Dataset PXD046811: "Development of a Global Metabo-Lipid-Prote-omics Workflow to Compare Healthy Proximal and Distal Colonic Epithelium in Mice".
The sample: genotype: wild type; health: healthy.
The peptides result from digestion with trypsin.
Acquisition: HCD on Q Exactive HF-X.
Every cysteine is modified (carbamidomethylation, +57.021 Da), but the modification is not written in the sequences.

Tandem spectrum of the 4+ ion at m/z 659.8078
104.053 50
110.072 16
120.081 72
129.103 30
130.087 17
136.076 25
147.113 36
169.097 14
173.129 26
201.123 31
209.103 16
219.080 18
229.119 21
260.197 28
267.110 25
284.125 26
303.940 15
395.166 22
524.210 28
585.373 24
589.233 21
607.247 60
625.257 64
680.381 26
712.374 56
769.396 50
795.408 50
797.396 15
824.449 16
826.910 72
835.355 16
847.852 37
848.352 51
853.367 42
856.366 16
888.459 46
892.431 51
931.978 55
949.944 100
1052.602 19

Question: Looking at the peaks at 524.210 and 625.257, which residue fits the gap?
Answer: Subtraction gives 101.047, which matches the residue mass of threonine (T) (101.048).

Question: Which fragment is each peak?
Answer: y1+ +K 147.11, y2+ +I 260.20, y5+ +CFL 680.38, y6+ +D 795.41, y11++ 712.37, y12++ +N 769.40, y13++ +D 826.91, y14++ +M 892.43, y15++ +D 949.94, b2+ +EH 267.11, b3+ +Q 395.17, b4+ +E 524.21, b5+ +T 625.26, b7+ +LD 853.37, b10++ +MDN 607.25, y1-H2O+ 129.10, y1-NH3+ 130.09, b7-H2O+ 835.36, internal LD-CO 201.12, internal LD 229.12, imm M 104.05, imm H 110.07, imm F 120.08

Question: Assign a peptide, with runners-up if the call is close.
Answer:
1. EHQETLDMDNPRDFIDCFLIK	0.99

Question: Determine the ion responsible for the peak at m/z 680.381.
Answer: The peak at m/z 680.381 is assigned to y5+, which represents the last 5 residues (CFLIK), charge 1+.

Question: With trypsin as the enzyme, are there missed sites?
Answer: 1 left uncut: after R12.

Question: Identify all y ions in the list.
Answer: y1, y2, y5, y6, y11, y12, y13, y14 and y15.

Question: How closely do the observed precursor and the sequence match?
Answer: The calculated m/z is 659.8084, so the error is -1.0 ppm.